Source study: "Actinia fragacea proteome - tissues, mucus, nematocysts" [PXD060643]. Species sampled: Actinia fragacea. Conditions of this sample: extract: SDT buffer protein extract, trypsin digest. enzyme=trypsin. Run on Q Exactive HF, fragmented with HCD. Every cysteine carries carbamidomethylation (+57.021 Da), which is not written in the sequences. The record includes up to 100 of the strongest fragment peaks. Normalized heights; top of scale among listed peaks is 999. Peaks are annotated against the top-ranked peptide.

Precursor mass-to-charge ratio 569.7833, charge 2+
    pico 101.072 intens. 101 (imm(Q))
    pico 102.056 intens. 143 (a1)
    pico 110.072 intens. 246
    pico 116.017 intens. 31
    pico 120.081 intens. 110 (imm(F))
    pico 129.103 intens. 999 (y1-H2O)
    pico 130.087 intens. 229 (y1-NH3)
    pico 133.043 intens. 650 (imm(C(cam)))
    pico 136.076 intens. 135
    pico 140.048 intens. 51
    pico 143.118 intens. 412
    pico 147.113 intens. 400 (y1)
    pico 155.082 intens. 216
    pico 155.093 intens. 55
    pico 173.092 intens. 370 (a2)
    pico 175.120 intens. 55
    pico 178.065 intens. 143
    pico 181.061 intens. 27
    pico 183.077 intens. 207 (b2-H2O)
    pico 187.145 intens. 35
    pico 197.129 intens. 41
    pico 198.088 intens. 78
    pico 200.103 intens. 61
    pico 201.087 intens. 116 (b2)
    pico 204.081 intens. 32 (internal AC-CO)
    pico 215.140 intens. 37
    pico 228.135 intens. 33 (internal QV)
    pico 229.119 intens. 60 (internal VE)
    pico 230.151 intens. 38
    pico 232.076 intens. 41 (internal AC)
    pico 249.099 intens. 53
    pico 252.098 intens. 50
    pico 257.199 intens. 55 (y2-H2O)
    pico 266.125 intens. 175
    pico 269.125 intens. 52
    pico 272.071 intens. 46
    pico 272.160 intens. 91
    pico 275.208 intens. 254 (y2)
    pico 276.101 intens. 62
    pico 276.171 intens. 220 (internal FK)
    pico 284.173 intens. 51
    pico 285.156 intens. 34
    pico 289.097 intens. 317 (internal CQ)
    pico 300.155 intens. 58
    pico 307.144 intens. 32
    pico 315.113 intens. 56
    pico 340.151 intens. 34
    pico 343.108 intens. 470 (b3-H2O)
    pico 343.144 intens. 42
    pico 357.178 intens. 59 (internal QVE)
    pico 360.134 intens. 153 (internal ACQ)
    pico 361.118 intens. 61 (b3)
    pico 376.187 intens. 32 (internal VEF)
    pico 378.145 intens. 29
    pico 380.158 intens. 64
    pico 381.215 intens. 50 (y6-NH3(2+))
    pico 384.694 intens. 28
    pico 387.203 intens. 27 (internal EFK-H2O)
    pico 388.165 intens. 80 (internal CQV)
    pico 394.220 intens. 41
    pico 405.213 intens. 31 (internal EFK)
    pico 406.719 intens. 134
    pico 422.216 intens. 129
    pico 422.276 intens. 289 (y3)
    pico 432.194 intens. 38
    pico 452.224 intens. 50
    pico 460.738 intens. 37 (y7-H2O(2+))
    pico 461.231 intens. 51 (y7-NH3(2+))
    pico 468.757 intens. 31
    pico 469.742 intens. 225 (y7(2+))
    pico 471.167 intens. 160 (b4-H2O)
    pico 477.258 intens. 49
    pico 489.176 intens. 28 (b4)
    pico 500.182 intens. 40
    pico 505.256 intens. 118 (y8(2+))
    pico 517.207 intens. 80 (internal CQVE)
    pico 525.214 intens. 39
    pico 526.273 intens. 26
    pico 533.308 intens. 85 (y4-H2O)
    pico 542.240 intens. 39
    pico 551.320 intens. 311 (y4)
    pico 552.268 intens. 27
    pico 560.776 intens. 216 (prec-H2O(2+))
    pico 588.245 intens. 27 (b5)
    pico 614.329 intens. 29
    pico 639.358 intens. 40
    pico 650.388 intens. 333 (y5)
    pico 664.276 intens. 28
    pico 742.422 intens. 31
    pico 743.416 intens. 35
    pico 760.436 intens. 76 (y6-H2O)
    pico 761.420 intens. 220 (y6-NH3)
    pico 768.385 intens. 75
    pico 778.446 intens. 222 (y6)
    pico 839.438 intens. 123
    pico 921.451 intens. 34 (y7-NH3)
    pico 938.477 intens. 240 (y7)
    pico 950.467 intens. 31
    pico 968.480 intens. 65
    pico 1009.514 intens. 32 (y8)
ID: EACQVEFKK
Confidence in the match: confident, 99%
Molecular formula: C49H79N13O16S
Mass error: +2.8 ppm
Intensity explained: 68%
Order not shown by the fragments: none